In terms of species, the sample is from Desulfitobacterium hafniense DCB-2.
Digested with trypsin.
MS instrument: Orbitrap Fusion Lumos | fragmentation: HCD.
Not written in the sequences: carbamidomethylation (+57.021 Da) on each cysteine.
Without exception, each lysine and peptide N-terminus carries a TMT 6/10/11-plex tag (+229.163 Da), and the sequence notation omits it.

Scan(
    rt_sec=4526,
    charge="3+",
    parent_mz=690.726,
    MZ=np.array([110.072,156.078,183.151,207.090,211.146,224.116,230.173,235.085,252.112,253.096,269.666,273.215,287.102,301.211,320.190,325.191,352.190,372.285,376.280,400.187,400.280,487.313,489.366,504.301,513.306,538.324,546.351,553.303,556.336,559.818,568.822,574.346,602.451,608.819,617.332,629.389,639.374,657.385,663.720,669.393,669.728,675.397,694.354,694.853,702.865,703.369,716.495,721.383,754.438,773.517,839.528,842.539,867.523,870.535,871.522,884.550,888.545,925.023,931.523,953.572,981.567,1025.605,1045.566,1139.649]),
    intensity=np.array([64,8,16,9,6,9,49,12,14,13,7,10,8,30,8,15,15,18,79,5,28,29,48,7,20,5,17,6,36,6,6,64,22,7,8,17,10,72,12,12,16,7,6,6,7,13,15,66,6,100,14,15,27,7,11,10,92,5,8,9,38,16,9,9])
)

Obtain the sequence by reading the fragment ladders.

Precursor neutral mass is 2069.156 Da (m/z 690.726, charge state 3+).

y series, C-terminal end first, starting from the mass of water plus a proton (19.018):
y1 376.280: +357.262 = K(+229.16)
y2 489.366: +113.086 = L/I
y3 602.451: +113.085 = L/I
y4 716.495: +114.044 = N
y5 773.517: +57.022 = G
y6 888.545: +115.028 = perhaps D
y7 1025.605: +137.060 = H
y8 1139.649: +114.044 = N
Mass difference, last y ion to MH+: 930.51 = a stretch that the mass alone does not identify

b series, read from the N-terminus, beginning at a proton (1.007):
b1 301.211: +300.204 = A with the terminal +229.16
b2 400.280: +99.069 = V
b3 487.313: +87.033 = S
b4 574.346: +87.033 = S
b5 721.383: +147.037 = M(+15.99)
b7 931.523: +210.140 = tentatively L/I + P, order unknown
b8 1045.566: +114.043 = N

Sequence with mass gaps: AVSSM[Oxidation]<gap 210.140>NH<gap 115.028>GNLLK. Leu and Ile weigh the same, so both are written L.

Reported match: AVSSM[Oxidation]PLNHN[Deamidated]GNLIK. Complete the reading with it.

210.140 = PL (calculated 210.137)
115.028 = N[Deamidated] (calculated 115.027)
Peptide mass: 2069.135 Da (calculated).

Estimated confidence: 0.99
Peak assignments: {"110.072": "imm H", "183.151": "int PL-CO", "211.146": "int PL", "224.116": "int NH-CO", "230.173": "tag ion", "252.112": "int NH", "253.096": "int HN[Deamidated]", "273.215": "a1", "287.102": "int N[Deamidated]GN", "301.211": "b1", "325.191": "int PLN", "372.285": "a2", "376.280": "y1", "400.187": "int N[Deamidated]GNL", "400.280": "b2", "487.313": "b3", "489.366": "y2", "513.306": "y7++", "546.351": "a4", "556.336": "b4-H2O", "574.346": "b4", "602.451": "y3", "657.385": "b5-CH4SO", "669.393": "p-CH4SO+++", "669.728": "p-CH4SO+++ 13C", "675.397": "y10++", "703.369": "b5-H2O", "716.495": "y4", "721.383": "b5", "754.438": "b6-CH4SO", "773.517": "y5", "867.523": "b7-CH4SO", "871.522": "y6-NH3", "888.545": "y6", "931.523": "b7", "981.567": "b8-CH4SO", "1025.605": "y7", "1045.566": "b8", "1139.649": "y8"}